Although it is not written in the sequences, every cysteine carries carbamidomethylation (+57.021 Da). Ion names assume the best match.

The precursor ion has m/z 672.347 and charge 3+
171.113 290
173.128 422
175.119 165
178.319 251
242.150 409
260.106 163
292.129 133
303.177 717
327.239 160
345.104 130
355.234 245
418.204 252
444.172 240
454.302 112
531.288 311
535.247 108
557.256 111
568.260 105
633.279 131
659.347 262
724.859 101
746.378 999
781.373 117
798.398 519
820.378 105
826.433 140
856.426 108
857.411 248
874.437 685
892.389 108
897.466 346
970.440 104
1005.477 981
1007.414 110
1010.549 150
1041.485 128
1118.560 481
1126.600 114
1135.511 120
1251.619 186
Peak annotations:
mz,ion
171.113,b2
175.119,y1
242.150,b3
260.106,internal-MQ
303.177,y2
327.239,a4
345.104,internal-DND
355.234,b4
418.204,y3
444.172,internal-VDND
454.302,b5
531.288,y4
659.347,y5
746.378,y6
781.373,y13^2+
798.398,b8
856.426,y7-H2O
857.411,y7-NH3
874.437,y7
897.466,b9
1005.477,y8
1010.549,b10
1118.560,y9
Potential peptides:
* VAAIVDNDVIMQSQLDQR (prob. 99%)
Mods: none | Formula: C84H143N25O30S | Calculated monoisotopic mass: 2014.0153 Da | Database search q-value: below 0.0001 | Observed mass: 2014.019 Da | Residues the ladder does not order: V1-A2, D6-D8

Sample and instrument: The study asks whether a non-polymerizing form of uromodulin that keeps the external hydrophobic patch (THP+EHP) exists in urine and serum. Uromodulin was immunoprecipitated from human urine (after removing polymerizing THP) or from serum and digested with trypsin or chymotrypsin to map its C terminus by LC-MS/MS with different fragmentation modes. Sample conditions: organism: Homo sapiens; method: Orbitrap Fusion Lumos, trypsin digest, EThcD. Digest: trypsin. The experiment used HCD for fragmentation.